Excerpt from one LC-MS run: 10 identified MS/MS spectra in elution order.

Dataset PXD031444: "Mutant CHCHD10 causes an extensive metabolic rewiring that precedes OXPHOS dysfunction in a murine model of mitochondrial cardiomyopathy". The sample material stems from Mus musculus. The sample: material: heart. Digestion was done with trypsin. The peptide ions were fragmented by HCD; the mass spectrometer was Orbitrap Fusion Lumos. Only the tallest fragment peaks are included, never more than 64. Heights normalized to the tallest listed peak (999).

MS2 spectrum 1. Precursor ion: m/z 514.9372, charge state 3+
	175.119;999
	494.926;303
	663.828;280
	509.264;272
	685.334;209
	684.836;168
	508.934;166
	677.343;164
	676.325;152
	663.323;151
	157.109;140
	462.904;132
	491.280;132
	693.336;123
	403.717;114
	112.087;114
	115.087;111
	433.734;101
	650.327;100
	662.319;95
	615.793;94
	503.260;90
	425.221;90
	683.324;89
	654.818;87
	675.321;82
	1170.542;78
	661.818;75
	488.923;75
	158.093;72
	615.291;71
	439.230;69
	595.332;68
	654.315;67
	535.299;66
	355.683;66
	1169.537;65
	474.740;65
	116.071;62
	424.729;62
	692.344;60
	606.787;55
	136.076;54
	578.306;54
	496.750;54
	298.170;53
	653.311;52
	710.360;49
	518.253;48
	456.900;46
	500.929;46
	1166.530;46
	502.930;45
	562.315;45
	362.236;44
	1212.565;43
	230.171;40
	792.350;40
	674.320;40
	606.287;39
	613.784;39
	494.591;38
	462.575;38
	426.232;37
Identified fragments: y(1) at 175.119; y(4) at 595.332; y(4)++ at 298.170; y(5) at 710.360; y(5)++ at 355.683; y(6)++ at 433.734; b(1) at 362.236; b(2) at 491.280; b(3) at 562.315; b(4) at 677.343; b(6)++ at 474.740; y(1)-H2O at 157.109; y(1)-NH3 at 158.093; y(4)-NH3 at 578.306; y(5)-H2O at 692.344; y(5)-NH3 at 693.336; y(6)-H2O++ at 424.729; y(6)-NH3++ at 425.221; y(8)-NH3++ at 518.253; prec-H2O+++ at 508.934; prec-NH3+++ at 509.264; immonium R-NH3 at 112.087; immonium Y at 136.076
Assignment: (+304.21)-GEADRDTYRR
Estimated probability: 99%
Precursor error: +1.7 ppm | Share of listed intensity explained: 46% | Cleavages seen: 7 of 9

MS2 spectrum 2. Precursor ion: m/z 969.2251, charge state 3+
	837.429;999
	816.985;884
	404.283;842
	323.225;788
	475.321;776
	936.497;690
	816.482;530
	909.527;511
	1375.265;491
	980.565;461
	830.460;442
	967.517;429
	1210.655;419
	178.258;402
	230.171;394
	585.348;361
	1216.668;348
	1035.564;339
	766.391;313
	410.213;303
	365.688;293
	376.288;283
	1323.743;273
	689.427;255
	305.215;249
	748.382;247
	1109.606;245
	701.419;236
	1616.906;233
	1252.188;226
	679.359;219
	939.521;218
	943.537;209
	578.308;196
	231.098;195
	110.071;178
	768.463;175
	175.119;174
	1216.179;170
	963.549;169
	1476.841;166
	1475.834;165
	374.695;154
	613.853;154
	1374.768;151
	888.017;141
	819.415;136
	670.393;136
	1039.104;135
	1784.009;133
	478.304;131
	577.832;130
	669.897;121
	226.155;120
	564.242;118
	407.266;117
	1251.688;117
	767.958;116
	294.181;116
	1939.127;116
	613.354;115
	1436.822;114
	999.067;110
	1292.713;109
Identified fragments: y(1) at 175.119; y(15) at 1939.127; y(19)++ at 1216.179; y(20)++ at 1251.688; b(1) at 404.283; b(2) at 475.321; b(4) at 701.419; b(5) at 830.460; b(6) at 967.517; a(1) at 376.288; a(6) at 939.521; prec-NH3+++ at 963.549; immonium H at 110.071; whole tag at 305.215; y(20)++ isotope at 1252.188
Assignment: (+304.21)-VAPEEHPTLLTEAPLNPK(+304.21)ANR
Estimated probability: 90%
Precursor error: +7.4 ppm | Share of listed intensity explained: 25% | Cleavages seen: 6 of 20
Apparently also in the isolation window: (+304.21)-GSETSAVVTEEDDDDEDAAPPVIAPRPDHTK(+304.21) (4+), giving b(3) at 578.308; b(4) at 679.359; y(3) at 689.427; b(5) at 766.391; b(6) at 837.429; b(7) at 936.497; b(8) at 1035.564

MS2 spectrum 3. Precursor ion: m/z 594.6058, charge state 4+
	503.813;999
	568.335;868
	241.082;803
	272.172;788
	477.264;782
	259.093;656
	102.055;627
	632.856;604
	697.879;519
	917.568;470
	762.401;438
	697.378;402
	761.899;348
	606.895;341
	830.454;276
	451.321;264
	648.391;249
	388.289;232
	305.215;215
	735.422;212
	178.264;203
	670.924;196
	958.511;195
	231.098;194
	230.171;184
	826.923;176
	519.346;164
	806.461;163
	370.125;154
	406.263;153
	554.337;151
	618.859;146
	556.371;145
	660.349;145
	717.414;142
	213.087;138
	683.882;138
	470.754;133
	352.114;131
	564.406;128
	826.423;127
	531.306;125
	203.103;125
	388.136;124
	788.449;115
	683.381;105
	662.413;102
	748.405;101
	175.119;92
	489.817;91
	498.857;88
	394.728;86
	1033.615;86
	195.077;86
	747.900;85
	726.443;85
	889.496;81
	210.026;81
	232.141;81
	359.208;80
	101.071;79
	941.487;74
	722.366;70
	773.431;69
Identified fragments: y(1) at 451.321; y(2) at 564.406; y(3)++ at 498.857; y(4)++ at 556.371; y(5)++ at 606.895; y(6)++ at 670.924; b(1) at 406.263; b(2) at 519.346; b(3) at 648.391; b(4) at 735.422; b(5) at 806.461; y(6)-NH3++ at 662.413; y(7)-NH3++ at 726.443; b(4)-H2O at 717.414; b(5)-H2O at 788.449; b(6)-H2O at 889.496; immonium Q at 101.071; immonium E at 102.055; whole tag at 305.215
Assignment: (+304.21)-TIESATQQTDK(+304.21)LK(+304.21)
Estimated probability: 99%
Precursor error: +2.2 ppm | Share of listed intensity explained: 23% | Cleavages seen: 11 of 12 | Source protein: Signal recognition particle subunit SRP72 (Srp72, F8VQC1)

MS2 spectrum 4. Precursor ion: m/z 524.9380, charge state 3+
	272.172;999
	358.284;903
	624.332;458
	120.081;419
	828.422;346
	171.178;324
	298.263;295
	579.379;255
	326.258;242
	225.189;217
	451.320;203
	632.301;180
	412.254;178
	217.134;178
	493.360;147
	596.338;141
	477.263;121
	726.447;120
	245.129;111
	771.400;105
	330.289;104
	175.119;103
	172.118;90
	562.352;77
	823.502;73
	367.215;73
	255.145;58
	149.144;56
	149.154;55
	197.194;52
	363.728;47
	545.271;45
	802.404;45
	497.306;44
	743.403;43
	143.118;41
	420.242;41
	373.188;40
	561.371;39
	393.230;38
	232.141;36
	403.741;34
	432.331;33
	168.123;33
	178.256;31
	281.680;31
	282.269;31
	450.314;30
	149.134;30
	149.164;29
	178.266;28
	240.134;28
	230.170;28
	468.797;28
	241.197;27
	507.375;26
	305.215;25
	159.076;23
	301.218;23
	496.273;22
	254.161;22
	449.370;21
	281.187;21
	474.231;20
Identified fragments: y(1) at 175.119; y(2) at 272.172; y(4) at 474.231; y(5) at 545.271; y(6) at 632.301; y(8) at 802.404; b(1) at 420.242; b(2) at 477.263; b(3) at 624.332; b(4) at 771.400; b(5) at 828.422; y(2)-H2O at 254.161; y(2)-NH3 at 255.145; a(3) at 596.338; a(4) at 743.403; immonium F at 120.081; whole tag at 305.215
Assignment: (+304.21)-DGFFGLSASDPR
Estimated probability: 99%
Precursor error: +1.1 ppm | Share of listed intensity explained: 41% | Cleavages seen: 10 of 11 | Source protein: Laminin subunit beta-2 (Lamb2, Q61292)

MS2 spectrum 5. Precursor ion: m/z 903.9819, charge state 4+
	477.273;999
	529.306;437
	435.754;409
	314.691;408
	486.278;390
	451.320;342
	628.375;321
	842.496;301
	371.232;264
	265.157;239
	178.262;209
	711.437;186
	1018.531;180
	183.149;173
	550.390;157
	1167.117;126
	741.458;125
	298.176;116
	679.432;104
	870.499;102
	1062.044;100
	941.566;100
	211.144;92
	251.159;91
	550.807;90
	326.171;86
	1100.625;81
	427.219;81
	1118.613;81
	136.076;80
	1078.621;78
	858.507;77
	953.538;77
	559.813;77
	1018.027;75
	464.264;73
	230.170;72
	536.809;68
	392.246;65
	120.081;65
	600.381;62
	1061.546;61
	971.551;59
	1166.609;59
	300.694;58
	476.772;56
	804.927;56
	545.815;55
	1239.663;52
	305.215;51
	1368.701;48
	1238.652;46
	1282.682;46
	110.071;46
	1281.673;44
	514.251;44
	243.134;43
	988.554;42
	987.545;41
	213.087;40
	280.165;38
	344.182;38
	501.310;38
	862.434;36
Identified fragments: y(1) at 451.320; y(2) at 550.390; y(3) at 679.432; y(4) at 842.496; y(5) at 941.566; y(6) at 1078.621; y(7) at 1238.652; y(10)++ at 804.927; y(11)++ at 862.434; y(14)++ at 1018.027; y(15)++ at 1061.546; y(17)++ at 1166.609; b(1) at 392.246; b(2) at 529.306; b(2)++ at 265.157; b(3) at 628.375; b(3)++ at 314.691; b(4) at 741.458; b(4)++ at 371.232; b(5) at 870.499; b(5)++ at 435.754; b(6) at 971.551; b(6)++ at 486.278; b(7) at 1118.613; b(7)++ at 559.813; b(8) at 1281.673; b(6)-H2O at 953.538; b(6)-H2O++ at 477.273; b(7)-H2O++ at 550.807; a(2) at 501.310; a(3) at 600.381; int. PI-CO at 183.149; int. PI at 211.144; int. LE at 243.134; int. PIS-H2O at 280.165; int. PIS at 298.176; int. LET-H2O at 326.171; int. LET at 344.182; int. PTID at 427.219; immonium H at 110.071; immonium F at 120.081; immonium Y at 136.076; whole tag at 305.215; y(14)++ isotope at 1018.531; y(15)++ isotope at 1062.044; y(17)++ isotope at 1167.117; y(7) isotope at 1239.663; b(8) isotope at 1282.682
Assignment: (+304.21)-SHVLETFYPISPTIDLQEC(+57.02)HVYEVK(+304.21)
Estimated probability: 99%
Precursor error: +4.3 ppm | Share of listed intensity explained: 85% | Cleavages seen: 19 of 24 | Source protein: Large ribosomal subunit protein mL37 (Mrpl37, Q921S7)

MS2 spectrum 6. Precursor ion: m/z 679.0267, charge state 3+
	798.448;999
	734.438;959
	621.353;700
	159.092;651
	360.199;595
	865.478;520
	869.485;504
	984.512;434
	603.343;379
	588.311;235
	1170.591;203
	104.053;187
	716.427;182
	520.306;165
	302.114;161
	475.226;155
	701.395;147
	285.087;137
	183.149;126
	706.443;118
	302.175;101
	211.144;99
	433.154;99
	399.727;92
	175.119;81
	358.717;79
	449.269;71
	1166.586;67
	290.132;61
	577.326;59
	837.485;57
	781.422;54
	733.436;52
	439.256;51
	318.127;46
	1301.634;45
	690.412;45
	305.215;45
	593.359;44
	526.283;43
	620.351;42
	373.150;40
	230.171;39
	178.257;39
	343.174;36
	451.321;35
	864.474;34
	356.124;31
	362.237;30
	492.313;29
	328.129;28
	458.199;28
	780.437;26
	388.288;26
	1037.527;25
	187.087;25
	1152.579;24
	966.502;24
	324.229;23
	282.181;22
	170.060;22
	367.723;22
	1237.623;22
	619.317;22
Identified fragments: y(1) at 175.119; y(4) at 360.199; y(5) at 475.226; y(6) at 588.311; y(7) at 701.395; y(8) at 798.448; y(8)++ at 399.727; y(9) at 869.485; y(10) at 984.512; y(11) at 1170.591; y(12) at 1301.634; b(1) at 362.237; b(2) at 449.269; b(3) at 520.306; b(4) at 621.353; b(5) at 734.438; b(6) at 865.478; b(8) at 1166.586; b(9) at 1237.623; y(4)-NH3 at 343.174; y(5)-NH3 at 458.199; y(8)-H2O at 780.437; y(8)-NH3 at 781.422; y(10)-H2O at 966.502; y(11)-H2O at 1152.579; b(4)-H2O at 603.343; b(5)-H2O at 716.427; a(3) at 492.313; a(4) at 593.359; a(5) at 706.443; a(6) at 837.485; int. PL-CO at 183.149; int. PL at 211.144; int. APL at 282.181; int. MW-CO at 290.132; int. WD at 302.114; int. MW at 318.127; int. PLL at 324.229; int. WDA at 373.150; int. MWD at 433.154; int. PLLD at 439.256; immonium M at 104.053; immonium W at 159.092; whole tag at 305.215
Assignment: (+304.21)-GSATLMWDAPLLDGGAR
Estimated probability: 99%
Precursor error: +2.6 ppm | Share of listed intensity explained: 90% | Cleavages seen: 14 of 16 | Source protein: Titin (Ttn, A2ASS6)

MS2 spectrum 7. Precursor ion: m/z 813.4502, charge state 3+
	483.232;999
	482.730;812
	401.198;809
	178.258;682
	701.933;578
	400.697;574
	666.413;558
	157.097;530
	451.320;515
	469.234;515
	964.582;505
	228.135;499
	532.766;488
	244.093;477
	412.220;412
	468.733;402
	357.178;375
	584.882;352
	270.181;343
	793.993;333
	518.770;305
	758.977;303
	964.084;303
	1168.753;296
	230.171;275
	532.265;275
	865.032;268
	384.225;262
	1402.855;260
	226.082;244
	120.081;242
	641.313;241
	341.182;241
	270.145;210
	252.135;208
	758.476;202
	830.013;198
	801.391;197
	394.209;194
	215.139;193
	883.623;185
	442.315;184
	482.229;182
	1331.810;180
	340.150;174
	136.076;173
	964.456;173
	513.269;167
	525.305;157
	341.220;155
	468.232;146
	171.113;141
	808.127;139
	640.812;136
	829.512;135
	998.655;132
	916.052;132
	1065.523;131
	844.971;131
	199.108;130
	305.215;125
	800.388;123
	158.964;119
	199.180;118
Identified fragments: y(1) at 451.320; y(5) at 1168.753; y(5)++ at 584.882; y(6) at 1331.810; y(6)++ at 666.413; y(7) at 1402.855; y(7)++ at 701.933; y(8)++ at 758.476; immonium F at 120.081; immonium Y at 136.076; whole tag at 305.215; y(8)++ isotope at 758.977
Assignment: (+42.01)-SDEIFSTTLAYTK(+304.21)SPK(+304.21)
Estimated probability: 90%
Precursor error: +2.1 ppm | Share of listed intensity explained: 20% | Cleavages seen: 5 of 15 | Source protein: Microtubule-associated protein 9 (Map9, Q3TRR0)

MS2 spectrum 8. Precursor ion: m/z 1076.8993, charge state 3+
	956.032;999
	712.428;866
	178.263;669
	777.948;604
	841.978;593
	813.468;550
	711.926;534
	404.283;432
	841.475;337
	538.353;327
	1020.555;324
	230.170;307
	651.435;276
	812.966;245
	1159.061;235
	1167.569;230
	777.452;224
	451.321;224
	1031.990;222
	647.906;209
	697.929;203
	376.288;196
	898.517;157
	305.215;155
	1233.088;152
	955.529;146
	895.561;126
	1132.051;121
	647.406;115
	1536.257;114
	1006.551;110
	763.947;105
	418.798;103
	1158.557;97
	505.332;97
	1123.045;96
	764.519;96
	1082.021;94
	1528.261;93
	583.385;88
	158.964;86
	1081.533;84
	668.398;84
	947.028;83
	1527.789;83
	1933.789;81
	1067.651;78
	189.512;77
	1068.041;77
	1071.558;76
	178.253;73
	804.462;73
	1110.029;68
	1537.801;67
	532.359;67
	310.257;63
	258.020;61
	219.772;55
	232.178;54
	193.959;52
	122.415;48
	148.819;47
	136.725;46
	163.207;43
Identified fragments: y(1) at 451.321; y(2) at 538.353; y(3) at 651.435; y(4) at 764.519; y(5) at 895.561; y(7) at 1067.651; y(12)++ at 813.468; b(1) at 404.283; b(2) at 505.332; b(3) at 668.398; b(14)++ at 1031.990; b(15)++ at 1081.533; b(16)++ at 1132.051; b(17)++ at 1167.569; b(18)++ at 1233.088; y(12)-H2O++ at 804.462; b(16)-H2O++ at 1123.045; b(17)-H2O++ at 1158.557; b(17)-NH3++ at 1159.061; a(1) at 376.288; whole tag at 305.215
Assignment: (+304.21)-VTYMEEERNFTTEQVTAMLLSK(+304.21)
Estimated probability: 99%
Precursor error: +1.8 ppm | Share of listed intensity explained: 32% | Cleavages seen: 12 of 21 | Source protein: Heat shock 70 kDa protein 4 (Hspa4, Q61316)

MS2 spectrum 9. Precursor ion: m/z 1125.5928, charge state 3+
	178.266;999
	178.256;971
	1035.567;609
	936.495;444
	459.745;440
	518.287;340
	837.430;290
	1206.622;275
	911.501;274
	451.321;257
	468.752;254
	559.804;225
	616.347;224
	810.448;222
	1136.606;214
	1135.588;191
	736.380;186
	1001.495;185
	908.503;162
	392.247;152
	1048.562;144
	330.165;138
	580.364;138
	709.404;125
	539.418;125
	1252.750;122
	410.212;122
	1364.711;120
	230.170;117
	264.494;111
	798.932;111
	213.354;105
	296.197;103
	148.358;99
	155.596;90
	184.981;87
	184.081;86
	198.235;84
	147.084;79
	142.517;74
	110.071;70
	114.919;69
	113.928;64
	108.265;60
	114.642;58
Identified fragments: y(1) at 451.321; y(2) at 580.364; y(3) at 709.404; y(4) at 810.448; y(5) at 911.501; y(6) at 1048.562; y(7) at 1135.588; y(8) at 1206.622; b(1) at 392.247; b(4) at 736.380; b(5) at 837.430; b(6) at 936.495; b(7) at 1035.567; b(8) at 1136.606; b(10) at 1364.711; a(6) at 908.503; int. TLD at 330.165; immonium H at 110.071
Assignment: (+304.21)-STQDTVVTLDALSAYWIASHTTEEK(+304.21)
Estimated probability: 99%
Precursor error: +0.8 ppm | Share of listed intensity explained: 43% | Cleavages seen: 15 of 24

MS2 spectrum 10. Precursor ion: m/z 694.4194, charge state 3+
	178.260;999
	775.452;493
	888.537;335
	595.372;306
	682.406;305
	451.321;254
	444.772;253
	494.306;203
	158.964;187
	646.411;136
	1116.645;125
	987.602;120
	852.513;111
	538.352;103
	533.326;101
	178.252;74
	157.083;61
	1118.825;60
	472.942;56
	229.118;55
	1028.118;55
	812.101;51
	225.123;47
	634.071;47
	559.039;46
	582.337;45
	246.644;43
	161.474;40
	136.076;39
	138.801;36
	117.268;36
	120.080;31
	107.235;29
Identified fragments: y(1) at 451.321; y(2) at 538.352; y(3) at 595.372; y(4) at 682.406; y(6) at 852.513; b(2) at 533.326; b(3) at 646.411; b(4) at 775.452; b(5) at 888.537; b(6) at 987.602; b(7) at 1116.645; int. VE at 229.118
Assignment: (+304.21)-EVLEIVELGISGSK(+304.21)
Estimated probability: 99%
Precursor error: +4.2 ppm | Share of listed intensity explained: 50% | Cleavages seen: 11 of 13 | Source protein: Ral GTPase-activating protein subunit beta (Ralgapb, Q8BQZ4)